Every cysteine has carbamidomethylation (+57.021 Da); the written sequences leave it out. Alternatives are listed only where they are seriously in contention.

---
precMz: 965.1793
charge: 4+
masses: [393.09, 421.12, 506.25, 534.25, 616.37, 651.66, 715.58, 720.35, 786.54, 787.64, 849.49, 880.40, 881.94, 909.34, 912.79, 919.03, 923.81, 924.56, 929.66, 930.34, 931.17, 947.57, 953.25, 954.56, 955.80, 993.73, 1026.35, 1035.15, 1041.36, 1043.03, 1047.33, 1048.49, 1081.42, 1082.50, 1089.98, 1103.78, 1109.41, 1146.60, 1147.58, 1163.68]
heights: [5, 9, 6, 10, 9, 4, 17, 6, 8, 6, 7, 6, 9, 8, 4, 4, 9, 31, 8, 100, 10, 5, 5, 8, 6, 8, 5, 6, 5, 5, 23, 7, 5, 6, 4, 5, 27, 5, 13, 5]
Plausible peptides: unknown

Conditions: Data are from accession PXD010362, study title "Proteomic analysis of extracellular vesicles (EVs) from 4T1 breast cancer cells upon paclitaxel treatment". The origin of the sample is Mus musculus. Experimental condition: strain: 4T1; material: extracellular vesicles; treatment: vehicle (cremophor); time: 72 h; medium: EV-depleted medium with 5% FBS. Instrument of acquisition: LTQ Orbitrap Elite. Fragment m/z values are accurate only to about 0.5.